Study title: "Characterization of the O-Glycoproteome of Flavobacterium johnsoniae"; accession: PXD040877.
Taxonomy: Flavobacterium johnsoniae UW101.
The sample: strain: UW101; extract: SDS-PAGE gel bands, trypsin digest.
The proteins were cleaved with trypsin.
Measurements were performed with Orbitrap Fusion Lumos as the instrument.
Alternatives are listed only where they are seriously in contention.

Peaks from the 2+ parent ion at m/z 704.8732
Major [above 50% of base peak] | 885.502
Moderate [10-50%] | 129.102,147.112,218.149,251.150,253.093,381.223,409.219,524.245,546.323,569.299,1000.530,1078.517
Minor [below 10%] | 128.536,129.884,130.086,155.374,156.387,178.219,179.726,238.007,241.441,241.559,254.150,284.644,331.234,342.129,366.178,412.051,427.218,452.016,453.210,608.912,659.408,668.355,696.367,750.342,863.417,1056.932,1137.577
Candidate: ASLHDPEISQLAK
Posterior probability: 0.99
Elemental formula: C61H101N17O21
Intensity explained: 86%
Bond coverage: 8 of 12
Protein match: DUF305 domain-containing protein (Fjoh_3077, A5FFC3)
Taxon: Flavobacterium johnsoniae
Observed mass: 1407.732 Da
Residues whose order the peaks leave open: A1-L3, P6-E7, S9-Q10
Fragment ions: y8 (885.50), b5 (524.25), internal HD (253.09), y10++ (569.30), y9 (1000.53), y2 (218.15), y5 (546.32), b4 (409.22), y1-H2O (129.10), y1 (147.11), a4 (381.22), b10 (1078.52), internal LH (251.15), y10 (1137.58), b7 (750.34), y3 (331.23), prec-NH3++ (696.37), internal DPE (342.13), internal LHD (366.18), internal PEISQL (668.36), internal SLHD (453.21), b3-H2O (254.15), b8 (863.42), y6 (659.41), internal PEIS (427.22), y1-NH3 (130.09)